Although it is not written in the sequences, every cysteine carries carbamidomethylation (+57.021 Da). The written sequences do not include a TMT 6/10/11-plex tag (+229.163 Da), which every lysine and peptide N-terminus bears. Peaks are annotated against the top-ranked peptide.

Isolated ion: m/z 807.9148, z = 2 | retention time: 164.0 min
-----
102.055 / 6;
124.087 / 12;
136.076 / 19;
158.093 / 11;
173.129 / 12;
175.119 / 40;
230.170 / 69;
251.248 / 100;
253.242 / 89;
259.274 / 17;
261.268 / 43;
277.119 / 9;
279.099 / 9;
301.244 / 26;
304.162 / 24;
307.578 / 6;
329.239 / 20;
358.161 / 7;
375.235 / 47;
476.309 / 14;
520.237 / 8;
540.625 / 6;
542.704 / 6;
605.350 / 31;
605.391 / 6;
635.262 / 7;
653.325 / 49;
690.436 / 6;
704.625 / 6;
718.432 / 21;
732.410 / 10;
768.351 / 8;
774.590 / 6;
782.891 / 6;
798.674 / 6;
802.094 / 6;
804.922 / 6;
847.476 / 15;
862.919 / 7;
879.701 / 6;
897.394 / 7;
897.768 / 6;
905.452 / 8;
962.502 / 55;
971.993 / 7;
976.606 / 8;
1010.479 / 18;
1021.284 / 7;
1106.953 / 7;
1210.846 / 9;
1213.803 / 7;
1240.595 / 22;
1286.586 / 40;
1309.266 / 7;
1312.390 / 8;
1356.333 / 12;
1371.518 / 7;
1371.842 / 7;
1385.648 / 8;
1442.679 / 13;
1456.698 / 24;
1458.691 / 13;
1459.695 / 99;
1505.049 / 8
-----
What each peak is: 102.055 [imm. E], 136.076 [imm. Y], 158.093 [y1-NH3], 175.119 [y1], 230.170 [tag ion], 301.244 [a1], 329.239 [b1], 358.161 [int. LED], 375.235 [y3], 476.309 [b2], 605.350 [b3], 653.325 [y5], 690.436 [a4], 718.432 [b4], 768.351 [y6], 847.476 [b5], 897.394 [y7], 962.502 [b6], 1010.479 [y8], 1240.595 [b8], 1286.586 [y10]
Leading candidate: VFELEDYDSLR
ID confidence: confident
Could also be: nothing close
Calculated monoisotopic mass: 1613.8140 Da; Backbone bonds with an ion: 8 of 10; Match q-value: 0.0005; Measured neutral mass: 1613.815 Da; Order not shown by the fragments: Y7-D8, S9-L10

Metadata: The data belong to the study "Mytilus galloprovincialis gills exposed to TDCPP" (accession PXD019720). Sample source (organism): Mytilus galloprovincialis. Conditions of this sample: run type: fraction series; material: gills; mixed conditions: control, solvent control (acetone) and TDCPP 10 µg/L at 7 and 28 days; extract: high pH reversed-phase peptide fraction; fraction: fraction 3. For digestion, trypsin was used. Instrument = LTQ Orbitrap Elite.